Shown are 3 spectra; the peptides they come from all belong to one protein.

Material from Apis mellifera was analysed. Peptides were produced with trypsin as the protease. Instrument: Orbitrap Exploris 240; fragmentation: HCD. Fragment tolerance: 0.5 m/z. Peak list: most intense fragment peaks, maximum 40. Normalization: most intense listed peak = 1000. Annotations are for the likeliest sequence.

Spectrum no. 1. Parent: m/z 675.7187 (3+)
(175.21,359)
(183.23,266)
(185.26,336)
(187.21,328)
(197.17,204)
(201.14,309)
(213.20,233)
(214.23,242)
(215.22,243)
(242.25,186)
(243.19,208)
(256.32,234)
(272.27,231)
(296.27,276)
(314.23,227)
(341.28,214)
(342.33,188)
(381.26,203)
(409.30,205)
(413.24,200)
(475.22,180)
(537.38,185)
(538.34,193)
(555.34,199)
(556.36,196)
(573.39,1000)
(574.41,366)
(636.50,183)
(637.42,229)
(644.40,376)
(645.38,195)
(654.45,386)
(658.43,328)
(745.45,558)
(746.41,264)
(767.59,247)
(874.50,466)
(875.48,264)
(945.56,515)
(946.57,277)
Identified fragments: 175.21 y1 +R, 573.39 y5, 644.40 y6 +A, 745.45 y7 +T, 874.50 y8 +E, 945.56 y9 +A, 242.25 b2 +QL, 555.34 b5 +ALE, 654.45 b6 +V, 767.59 b7 +L, 256.32 y2-H2O, 296.27 b3-NH3, 409.30 b4-NH3, 537.38 b5-H2O, 538.34 b5-NH3, 636.50 b6-H2O, 637.42 b6-NH3, 214.23 a2, 574.41 y5 iso1, 645.38 y6 iso1, 746.41 y7 iso1, 875.48 y8 iso1, 946.57 y9 iso1
Suggested sequence: QLALEVLVTLAETAPAMVR, probability 99%

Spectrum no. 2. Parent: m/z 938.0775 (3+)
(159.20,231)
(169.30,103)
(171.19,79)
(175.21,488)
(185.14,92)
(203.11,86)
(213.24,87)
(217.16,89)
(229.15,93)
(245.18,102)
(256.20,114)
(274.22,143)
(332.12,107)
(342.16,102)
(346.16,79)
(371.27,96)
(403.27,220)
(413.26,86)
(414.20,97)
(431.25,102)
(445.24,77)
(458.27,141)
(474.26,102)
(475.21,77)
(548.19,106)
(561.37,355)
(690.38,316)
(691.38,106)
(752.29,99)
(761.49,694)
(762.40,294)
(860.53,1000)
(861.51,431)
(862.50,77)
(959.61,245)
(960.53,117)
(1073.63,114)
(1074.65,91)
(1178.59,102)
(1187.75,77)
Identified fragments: 175.21 y1 +R, 403.27 y3 +LD, 474.26 y4 +A, 561.37 y5 +S, 690.38 y6 +E, 346.16 y6 2+, 761.49 y7 +A, 860.53 y8 +V, 959.61 y9 +V, 1073.63 y10 +N, 1187.75 y11 +N, 274.22 b2 +WS, 256.20 b2-H2O, 752.29 b6 or y14 2+, 159.20 W immonium, 691.38 y6 iso1, 762.40 y7 iso1, 861.51 y8 iso1, 960.53 y9 iso1, 1074.65 y10 iso1
Suggested sequence: WSFSDEIVDDDNDSNNVVAESALDR, probability 99%

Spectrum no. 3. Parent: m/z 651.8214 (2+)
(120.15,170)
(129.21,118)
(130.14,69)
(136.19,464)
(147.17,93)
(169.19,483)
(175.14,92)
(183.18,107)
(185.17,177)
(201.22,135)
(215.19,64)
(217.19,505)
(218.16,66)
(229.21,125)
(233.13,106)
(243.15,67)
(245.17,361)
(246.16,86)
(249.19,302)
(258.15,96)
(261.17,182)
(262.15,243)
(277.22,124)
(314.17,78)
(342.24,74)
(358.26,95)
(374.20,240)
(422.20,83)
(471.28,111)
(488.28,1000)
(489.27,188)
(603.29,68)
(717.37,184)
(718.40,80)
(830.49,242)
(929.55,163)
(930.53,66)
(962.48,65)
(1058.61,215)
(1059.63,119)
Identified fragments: 175.14 y1 +R, 262.15 y2 +S, 488.28 y4 +PE, 603.29 y5 +D, 717.37 y6 +N, 830.49 y7 +I, 929.55 y8 +V, 1058.61 y9 +E, 245.17 b2 +LM, 374.20 b3 +E, 471.28 y4-NH3, 217.19 a2, 489.27 y4 iso1, 718.40 y6 iso1, 930.53 y8 iso1, 1059.63 y9 iso1
Suggested sequence: LMEVINDPESR, probability 99%

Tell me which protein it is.
Importin-5 (LOC724927, A0A7M7L2L1).

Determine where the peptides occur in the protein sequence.
QLALEVLVTLAETAPAMVR (287-305), WSFSDEIVDDDNDSNNVVAESALDR (332-356), LMEVINDPESR (960-970).

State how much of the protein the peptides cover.
55 of 1109 residues (5%).